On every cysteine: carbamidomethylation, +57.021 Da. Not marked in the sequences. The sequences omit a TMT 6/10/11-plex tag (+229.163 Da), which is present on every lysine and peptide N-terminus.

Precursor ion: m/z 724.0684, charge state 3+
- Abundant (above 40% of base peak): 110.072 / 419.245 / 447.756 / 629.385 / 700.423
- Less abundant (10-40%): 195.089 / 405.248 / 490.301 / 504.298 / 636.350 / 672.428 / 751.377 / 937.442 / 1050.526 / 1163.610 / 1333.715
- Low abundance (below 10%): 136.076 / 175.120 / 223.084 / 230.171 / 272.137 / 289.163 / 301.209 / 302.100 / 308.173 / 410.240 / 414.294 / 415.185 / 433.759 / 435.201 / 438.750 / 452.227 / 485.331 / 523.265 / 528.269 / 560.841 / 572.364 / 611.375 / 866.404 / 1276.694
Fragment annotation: 110.072 is imm H | 136.076 is imm Y | 175.120 is y1 | 195.089 is HG internal | 230.171 is cleaved tag | 272.137 is y2-NH3 | 289.163 is y2 | 301.209 is b1 | 302.100 is ADD internal | 308.173 is HGI internal | 410.240 is b7-H2O++ | 414.294 is b2 | 415.185 is IADD internal | 419.245 is b7++ | 435.201 is y3-NH3 | 438.750 is b8-H2O++ | 447.756 is b8++ | 452.227 is y3 | 485.331 is b3 | 504.298 is b9++ | 523.265 is y4 | 560.841 is b10++ | 572.364 is b4 | 611.375 is b5-H2O | 629.385 is b5 | 636.350 is y5 | 672.428 is a6 | 700.423 is b6 | 751.377 is y6 | 866.404 is y7 | 937.442 is y8 | 1050.526 is y9 | 1163.610 is y10 | 1276.694 is y11 | 1333.715 is y12
Best candidate: AIASGAHGILIADDIAYNR (99%)
Mods: only the fixed ones; Elemental formula: C93[13C]4H157N26[15N]O29; Share of listed intensity explained: 93%; Cleavages seen: 18 of 18; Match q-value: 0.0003; Protein match: Uroporphyrinogen-III decarboxylase-like protein (Dhaf_1138, B8FZX4); Organism: Desulfitobacterium hafniense; Observed mass: 2169.183 Da

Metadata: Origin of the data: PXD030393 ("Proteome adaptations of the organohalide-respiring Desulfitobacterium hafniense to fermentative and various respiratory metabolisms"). The sample originates from Desulfitobacterium hafniense DCB-2. Recorded for this sample: strain: DCB-2; material: cells; extract: OFF-Gel peptide fraction; fraction: 05. Digest: trypsin. Instrument: Orbitrap Fusion Lumos, HCD.